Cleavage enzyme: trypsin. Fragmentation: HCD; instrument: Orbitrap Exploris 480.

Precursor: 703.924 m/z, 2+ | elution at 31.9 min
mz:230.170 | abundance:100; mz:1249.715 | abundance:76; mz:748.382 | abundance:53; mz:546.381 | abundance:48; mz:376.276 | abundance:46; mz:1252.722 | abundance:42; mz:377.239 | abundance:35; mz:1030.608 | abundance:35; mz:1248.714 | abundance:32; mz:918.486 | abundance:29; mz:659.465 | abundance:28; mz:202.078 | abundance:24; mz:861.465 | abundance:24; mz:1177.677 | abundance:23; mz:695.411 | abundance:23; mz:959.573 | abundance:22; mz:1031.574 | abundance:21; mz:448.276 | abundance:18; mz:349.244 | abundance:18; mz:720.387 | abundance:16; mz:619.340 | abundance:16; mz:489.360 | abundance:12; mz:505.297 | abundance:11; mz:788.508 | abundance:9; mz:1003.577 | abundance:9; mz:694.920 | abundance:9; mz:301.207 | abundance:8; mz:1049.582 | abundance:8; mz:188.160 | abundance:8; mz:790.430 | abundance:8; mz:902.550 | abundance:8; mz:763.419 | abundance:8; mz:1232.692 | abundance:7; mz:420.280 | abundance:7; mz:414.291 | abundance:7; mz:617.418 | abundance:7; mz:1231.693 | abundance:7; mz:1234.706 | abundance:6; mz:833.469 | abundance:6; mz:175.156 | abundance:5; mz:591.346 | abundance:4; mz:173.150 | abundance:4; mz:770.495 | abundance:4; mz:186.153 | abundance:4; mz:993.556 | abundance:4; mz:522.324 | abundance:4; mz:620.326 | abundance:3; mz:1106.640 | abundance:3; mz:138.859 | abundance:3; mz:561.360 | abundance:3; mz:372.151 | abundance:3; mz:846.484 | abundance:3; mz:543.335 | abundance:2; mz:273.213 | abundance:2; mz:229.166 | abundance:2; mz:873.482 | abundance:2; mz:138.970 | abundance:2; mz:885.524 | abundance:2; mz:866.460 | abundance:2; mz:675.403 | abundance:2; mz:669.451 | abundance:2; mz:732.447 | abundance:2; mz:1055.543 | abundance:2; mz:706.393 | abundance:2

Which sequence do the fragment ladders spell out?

Precursor neutral mass is 1405.833 Da (m/z 703.924, charge state 2+).

For the y series, read from the C-terminus and start from water plus a proton (19.018):
y1 376.276: +357.258 = K(+229.16)
y2 489.360: +113.084 = L/I
y3 546.381: +57.021 = G
y4 659.465: +113.084 = L/I
y5 788.508: +129.043 = E
y6 902.550: +114.042 = N
y7 959.573: +57.023 = G
y8 1030.608: +71.035 = A
Delta mass, final y ion to intact peptide (MH+): 376.23 = F with the terminal +229.16

The b ions, taken from the N-terminus, build up from a proton (1.007):
b1 377.239: +376.232 = F with the terminal +229.16
b2 448.276: +71.037 = A
b3 505.297: +57.021 = G
b4 619.340: +114.043 = N
b5 748.382: +129.042 = E
b6 861.465: +113.083 = L/I
b7 918.486: +57.021 = G
b8 1031.574: +113.088 = L/I
What remains between the final b ion and the whole peptide (MH+, less water)? 357.26 = K(+229.16)

The peptide in the match is [TMT6plex]-FAGNEIGLK[TMT6plex], at 1405.833 Da by calculation. These steps cannot tell L from I.

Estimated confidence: 0.99
Annotated peaks: y1 376.276 | y2 489.360 | y3 546.381 | y4 659.465 | y5 788.508 | y6 902.550 | y7 959.573 | y8 1030.608 | b1 377.239 | b2 448.276 | b3 505.297 | b4 619.340 | b5 748.382 | b6 861.465 | b7 918.486 | b8 1031.574 | y5-H2O 770.495 | y6-NH3 885.524 | a1 349.244 | a2 420.280 | a4 591.346 | a5 720.387 | a6 833.469 | a8 1003.577 | precursor-H2O++ 694.920 | precursor-NH3++ 695.411 | int(AGNE) 372.151 | whole tag 230.170